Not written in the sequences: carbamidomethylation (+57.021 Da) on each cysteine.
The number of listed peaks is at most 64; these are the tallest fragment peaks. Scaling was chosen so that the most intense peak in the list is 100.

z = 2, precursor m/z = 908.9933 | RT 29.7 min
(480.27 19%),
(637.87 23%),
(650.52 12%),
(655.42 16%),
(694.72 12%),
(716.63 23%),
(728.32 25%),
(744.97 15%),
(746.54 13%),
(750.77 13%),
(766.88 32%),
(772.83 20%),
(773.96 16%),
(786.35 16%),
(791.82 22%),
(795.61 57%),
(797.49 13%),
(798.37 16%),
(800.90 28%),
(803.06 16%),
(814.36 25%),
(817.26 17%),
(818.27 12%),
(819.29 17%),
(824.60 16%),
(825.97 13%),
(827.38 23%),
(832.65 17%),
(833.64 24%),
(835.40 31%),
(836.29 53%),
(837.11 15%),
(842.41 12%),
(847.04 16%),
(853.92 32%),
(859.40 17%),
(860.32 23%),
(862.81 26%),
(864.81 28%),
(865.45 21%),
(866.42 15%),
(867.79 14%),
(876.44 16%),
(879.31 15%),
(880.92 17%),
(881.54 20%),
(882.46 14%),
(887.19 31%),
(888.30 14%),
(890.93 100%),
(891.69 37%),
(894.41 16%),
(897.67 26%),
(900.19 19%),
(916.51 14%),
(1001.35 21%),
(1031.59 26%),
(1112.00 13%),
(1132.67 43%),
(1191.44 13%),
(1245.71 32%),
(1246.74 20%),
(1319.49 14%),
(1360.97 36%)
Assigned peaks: y4+ = 480.27, y13++ or y6+ = 716.63, y14++ = 744.97, y15++ = 795.61, b16++ = 836.29, prec-H2O++ = 900.19, y8+ = 916.51, y9+ = 1031.59, y10+ = 1132.67, y11+ = 1245.71, y11+ 13C = 1246.74, y12+ = 1360.97
Candidate peptides:
1) VKTGADLTDLSHVYVAK (99%)
Mods: none; Error: -0.6 ppm; Share of listed intensity explained: 25%; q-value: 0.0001; Residues the ladder does not order: V1-K2, G4-A5, L10-V13, Y14-A16

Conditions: The analysed material came from Staphylococcus aureus. The sample: genotype: wild type; treatment: albumin bait; extract: albumin pull-down. Proteins were subjected to digestion with trypsin. The measurements used LTQ Orbitrap Elite as the mass spectrometer and CID for fragmentation. Fragment m/z values are accurate only to about 0.5.